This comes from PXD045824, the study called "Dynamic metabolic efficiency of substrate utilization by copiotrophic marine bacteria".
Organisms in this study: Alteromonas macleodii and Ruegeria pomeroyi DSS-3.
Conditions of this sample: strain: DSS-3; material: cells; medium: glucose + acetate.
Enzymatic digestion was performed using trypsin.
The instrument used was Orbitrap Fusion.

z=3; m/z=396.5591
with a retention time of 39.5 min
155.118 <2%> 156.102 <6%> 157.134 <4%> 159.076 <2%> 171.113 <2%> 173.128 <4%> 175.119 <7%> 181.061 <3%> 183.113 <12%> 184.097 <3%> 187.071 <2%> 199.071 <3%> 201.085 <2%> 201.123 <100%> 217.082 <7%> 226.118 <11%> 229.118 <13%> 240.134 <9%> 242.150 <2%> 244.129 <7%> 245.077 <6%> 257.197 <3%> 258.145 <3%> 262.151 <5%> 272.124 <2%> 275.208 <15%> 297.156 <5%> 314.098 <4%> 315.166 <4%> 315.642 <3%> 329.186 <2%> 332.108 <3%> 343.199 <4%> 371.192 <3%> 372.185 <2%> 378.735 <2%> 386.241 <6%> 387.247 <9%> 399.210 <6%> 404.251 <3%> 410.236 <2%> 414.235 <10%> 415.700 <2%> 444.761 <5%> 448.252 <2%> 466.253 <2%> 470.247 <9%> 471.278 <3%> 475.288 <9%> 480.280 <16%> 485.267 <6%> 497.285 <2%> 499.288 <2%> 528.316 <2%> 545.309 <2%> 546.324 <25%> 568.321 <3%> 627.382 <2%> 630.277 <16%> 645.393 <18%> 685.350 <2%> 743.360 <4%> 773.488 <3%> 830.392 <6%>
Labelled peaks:
  275.208 y2
  404.251 y3
  475.288 y4
  546.324 y5
  645.393 y6
  773.488 y7
  387.247 y7^2
  444.761 y8^2
  480.280 y9^2
  229.118 b2
  257.197 y2-H2O
  386.241 y3-H2O
  528.316 y5-H2O
  627.382 y6-H2O
  378.735 y7-NH3^2
  471.278 y9-H2O^2
  201.123 a2
  159.076 int. AD-CO
  171.113 int. VA
  187.071 int. AD
  201.085 int. AE
  240.134 int. EK-H2O
  242.150 int. VAA
  244.129 int. DK
  258.145 int. EK
  272.124 int. AAE
  315.166 int. ADK
  343.199 int. DKV
  371.192 int. VAAE
  414.235 int. ADKV
Top candidate: DLADKVAAEKK (high, 99%)
Mods: none; Chemical formula: C51H90N14O18; Precursor mass error: -0.2 ppm; Share of listed intensity explained: 64%; Cleavages seen: 8 of 10; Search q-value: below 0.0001; Observed mass: 1186.655 Da; Stretches of unproven order: D1-L2
Likely co-fragmented peptide: LDESLC[Carbamidomethyl]AHSR [z=3] - y1 175.119, y2 262.151, y3 399.210, y4 470.247, y5 630.277, y6 743.360, y7 830.392